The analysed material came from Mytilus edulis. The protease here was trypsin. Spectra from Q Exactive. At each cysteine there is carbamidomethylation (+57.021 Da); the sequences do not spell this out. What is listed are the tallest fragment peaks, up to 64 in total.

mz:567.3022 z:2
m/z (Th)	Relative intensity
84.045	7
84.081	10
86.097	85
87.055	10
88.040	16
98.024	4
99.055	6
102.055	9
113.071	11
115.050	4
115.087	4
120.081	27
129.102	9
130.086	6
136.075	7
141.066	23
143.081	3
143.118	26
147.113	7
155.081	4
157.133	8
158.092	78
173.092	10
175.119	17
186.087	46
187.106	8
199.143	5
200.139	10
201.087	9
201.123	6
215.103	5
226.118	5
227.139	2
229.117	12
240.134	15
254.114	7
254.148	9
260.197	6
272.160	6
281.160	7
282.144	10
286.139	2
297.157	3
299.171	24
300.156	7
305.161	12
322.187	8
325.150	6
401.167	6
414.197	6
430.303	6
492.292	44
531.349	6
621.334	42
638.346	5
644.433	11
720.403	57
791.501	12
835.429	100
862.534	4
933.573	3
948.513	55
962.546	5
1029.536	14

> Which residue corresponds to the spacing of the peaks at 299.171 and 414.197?
The spacing of 115.026 matches aspartate (D), whose residue mass is 115.027.

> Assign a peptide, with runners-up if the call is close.
NALDVEGIFR [confident]

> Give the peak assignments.
mz,ion
84.045,immonium E-H2O
86.097,immonium L/I
87.055,a1
88.040,immonium D
102.055,immonium E
120.081,immonium F
158.092,a2
175.119,y1
186.087,b2
187.106,int DV-CO
201.123,int LD-CO
215.103,int DV
229.117,int LD
281.160,b3-H2O
282.144,b3-NH3
286.139,int VEG
299.171,b3
300.156,int ALD
305.161,y2-NH3
322.187,y2
401.167,int DVEG
414.197,b4
492.292,y4
621.334,y5
720.403,y6
835.429,y7
948.513,y8

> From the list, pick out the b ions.
b2, b3 and b4.

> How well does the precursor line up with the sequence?
The expected m/z is 567.3011, making the error +1.9 ppm.